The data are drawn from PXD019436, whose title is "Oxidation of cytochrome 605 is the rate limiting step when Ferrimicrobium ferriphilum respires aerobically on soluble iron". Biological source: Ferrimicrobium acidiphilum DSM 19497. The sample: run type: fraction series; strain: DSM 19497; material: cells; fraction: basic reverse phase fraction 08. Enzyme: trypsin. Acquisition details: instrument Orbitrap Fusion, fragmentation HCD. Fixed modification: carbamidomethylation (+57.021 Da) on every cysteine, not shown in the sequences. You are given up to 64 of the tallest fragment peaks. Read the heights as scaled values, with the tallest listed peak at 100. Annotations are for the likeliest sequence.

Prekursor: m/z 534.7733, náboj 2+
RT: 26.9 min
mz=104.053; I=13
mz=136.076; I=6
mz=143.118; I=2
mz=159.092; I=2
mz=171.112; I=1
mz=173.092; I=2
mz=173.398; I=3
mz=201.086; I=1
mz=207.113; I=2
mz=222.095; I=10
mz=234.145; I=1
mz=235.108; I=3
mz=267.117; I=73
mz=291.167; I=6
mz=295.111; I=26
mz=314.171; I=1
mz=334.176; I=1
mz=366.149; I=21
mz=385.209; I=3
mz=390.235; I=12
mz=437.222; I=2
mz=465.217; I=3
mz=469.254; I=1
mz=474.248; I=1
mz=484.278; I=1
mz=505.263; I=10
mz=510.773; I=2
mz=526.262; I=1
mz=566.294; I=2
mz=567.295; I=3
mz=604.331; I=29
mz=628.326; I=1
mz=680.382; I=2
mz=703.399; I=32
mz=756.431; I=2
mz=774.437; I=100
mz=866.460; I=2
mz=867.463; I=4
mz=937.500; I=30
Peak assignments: [(234.145, "y2 +SK"), (291.167, "y3 +G"), (390.235, "y4 +V"), (505.263, "y5 +D"), (604.331, "y6 +V"), (703.399, "y7 +V"), (774.437, "y8 +A"), (937.500, "y9 +Y"), (469.254, "y9(2+)"), (295.111, "b2 +MY"), (366.149, "b3 +A"), (465.217, "b4 +V"), (756.431, "y8-18"), (267.117, "a2"), (437.222, "a4"), (526.262, "prec-17(2+)"), (143.118, "internal AV-28"), (171.112, "internal AV"), (207.113, "internal YA-28"), (235.108, "internal YA"), (314.171, "internal VVD"), (334.176, "internal YAV"), (385.209, "internal AVVD"), (104.053, "imm(M)"), (136.076, "imm(Y)")]
Peptide: MYAVVDVGSK
Assignment confidence: 0.99
Other candidates: none found
Mods: none | Elemental formula: C47H77N11O15S | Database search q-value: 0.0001 | Species: Ferrimicrobium acidiphilum | Residues whose order the peaks leave open: S9-K10